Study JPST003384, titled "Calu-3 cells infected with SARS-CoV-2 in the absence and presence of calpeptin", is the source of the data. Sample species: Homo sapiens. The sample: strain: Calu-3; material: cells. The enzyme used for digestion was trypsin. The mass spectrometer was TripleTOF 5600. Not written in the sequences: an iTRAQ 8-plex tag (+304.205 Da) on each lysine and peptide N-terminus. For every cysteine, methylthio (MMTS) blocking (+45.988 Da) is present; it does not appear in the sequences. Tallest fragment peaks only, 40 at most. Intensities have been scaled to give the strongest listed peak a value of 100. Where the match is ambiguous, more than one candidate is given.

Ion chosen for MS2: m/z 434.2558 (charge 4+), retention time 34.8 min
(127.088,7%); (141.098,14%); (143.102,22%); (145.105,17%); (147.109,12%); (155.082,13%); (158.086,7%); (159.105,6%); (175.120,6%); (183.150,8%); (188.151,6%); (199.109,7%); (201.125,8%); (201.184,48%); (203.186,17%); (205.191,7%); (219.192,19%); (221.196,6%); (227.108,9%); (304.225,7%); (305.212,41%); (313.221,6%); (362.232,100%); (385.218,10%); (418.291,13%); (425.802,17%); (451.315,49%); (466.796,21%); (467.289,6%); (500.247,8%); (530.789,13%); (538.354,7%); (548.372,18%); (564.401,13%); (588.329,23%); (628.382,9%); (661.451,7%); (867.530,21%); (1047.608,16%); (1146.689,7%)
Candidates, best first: {"GPEVDIRDPK": "confident, 99%"}
Elemental formula: C62[13C]14H128N20[15N]2O23
Calculated mass: 1732.9933 Da
Mass error: +0.5 ppm
Matched intensity: 45%
Cleavages seen: 6 of 9
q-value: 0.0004
Protein match: Neuroblast differentiation-associated protein AHNAK (AHNAK, Q09666)
Precursor neutral mass: 1732.994 Da
Fragment annotation: 451.315: y1+; 548.372: y2+; 466.796: y5++; 1047.608: y6+; 1146.689: y7+; 362.232: b1+; 588.329: b3+; 385.218: internal DIR; 500.247: internal DIRD; 305.212: cleaved tag